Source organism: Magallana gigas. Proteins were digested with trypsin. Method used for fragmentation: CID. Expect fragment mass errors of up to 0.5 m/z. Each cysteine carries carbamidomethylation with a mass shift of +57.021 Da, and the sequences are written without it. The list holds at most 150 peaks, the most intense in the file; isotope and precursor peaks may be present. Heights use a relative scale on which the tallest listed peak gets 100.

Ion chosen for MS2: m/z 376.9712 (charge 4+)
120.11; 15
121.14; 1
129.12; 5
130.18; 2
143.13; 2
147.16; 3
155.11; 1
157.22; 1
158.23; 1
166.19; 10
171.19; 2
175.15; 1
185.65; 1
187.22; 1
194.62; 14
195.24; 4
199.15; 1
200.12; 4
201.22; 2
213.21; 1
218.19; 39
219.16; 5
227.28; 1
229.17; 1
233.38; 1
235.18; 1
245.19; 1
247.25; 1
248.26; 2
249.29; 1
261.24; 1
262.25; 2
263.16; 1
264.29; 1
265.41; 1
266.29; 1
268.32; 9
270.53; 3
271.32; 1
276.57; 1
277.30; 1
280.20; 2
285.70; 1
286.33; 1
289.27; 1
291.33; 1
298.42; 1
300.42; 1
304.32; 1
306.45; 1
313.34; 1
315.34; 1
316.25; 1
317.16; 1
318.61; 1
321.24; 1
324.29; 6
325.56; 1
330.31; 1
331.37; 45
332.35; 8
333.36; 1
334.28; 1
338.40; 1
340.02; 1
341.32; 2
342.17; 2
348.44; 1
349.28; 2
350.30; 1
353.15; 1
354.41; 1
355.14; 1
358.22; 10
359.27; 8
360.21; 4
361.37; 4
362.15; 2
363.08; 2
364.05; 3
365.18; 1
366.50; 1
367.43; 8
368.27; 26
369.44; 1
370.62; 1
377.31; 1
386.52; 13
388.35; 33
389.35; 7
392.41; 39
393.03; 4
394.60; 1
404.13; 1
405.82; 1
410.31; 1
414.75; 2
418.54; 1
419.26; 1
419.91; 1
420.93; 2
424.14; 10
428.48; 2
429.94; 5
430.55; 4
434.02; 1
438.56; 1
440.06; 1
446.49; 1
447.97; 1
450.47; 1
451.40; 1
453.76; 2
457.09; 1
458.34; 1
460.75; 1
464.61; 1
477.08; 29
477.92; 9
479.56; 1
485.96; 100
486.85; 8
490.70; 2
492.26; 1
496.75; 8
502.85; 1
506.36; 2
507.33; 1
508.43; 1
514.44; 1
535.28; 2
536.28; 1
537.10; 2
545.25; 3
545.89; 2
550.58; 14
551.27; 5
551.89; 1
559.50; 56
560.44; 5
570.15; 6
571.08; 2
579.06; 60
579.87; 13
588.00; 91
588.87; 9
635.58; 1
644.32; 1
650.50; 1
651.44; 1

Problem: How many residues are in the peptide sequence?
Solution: Number of residues: 13.

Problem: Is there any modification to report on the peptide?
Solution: Nope.

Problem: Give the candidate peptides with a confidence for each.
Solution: QHIIHIIDFGLAK (firm)

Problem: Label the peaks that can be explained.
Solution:
mz,ion
120.11,Imm-F
147.16,y1
166.19,y3++
194.62,y4++
218.19,y2
268.32,y5++
331.37,y3
388.35,y4
389.35,y4 iso1
392.41,b10+++
428.48,b7++
477.08,b8-H2O++
485.96,b8++
535.28,y5
550.58,b9-H2O++
559.50,b9++
579.06,b10-H2O++
588.00,b10++